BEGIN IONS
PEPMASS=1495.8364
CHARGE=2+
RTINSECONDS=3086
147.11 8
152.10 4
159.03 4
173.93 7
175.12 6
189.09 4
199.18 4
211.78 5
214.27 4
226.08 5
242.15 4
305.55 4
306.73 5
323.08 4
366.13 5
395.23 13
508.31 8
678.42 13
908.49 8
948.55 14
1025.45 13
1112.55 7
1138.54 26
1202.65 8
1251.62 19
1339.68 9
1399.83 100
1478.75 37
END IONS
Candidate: IHSENTGNTAILNLLPLLQGNVGLIFTK [fairly high]
Modifications: none | Formula: C135H224N36O40 | Theoretical neutral mass: 2989.6601 Da | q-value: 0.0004 | Residues the ladder does not order: I1-A10, N13-L14, P16-Q19, G20-V22, G23-L24, F26-T27
Assigned peaks: 147.11 -> y1; 242.15 -> LQ internal; 395.23 -> y3; 508.31 -> y4; 678.42 -> y6; 948.55 -> y9; 1025.45 -> b10; 1138.54 -> b11; 1251.62 -> b12; 1399.83 -> y13; 1478.75 -> b14

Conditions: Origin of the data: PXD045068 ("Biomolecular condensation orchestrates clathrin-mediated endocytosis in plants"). Organism: Arabidopsis thaliana. The sample: strain: PSB-D; material: cell suspension culture. Proteolytic enzyme: trypsin. The mass spectrometer was Q Exactive.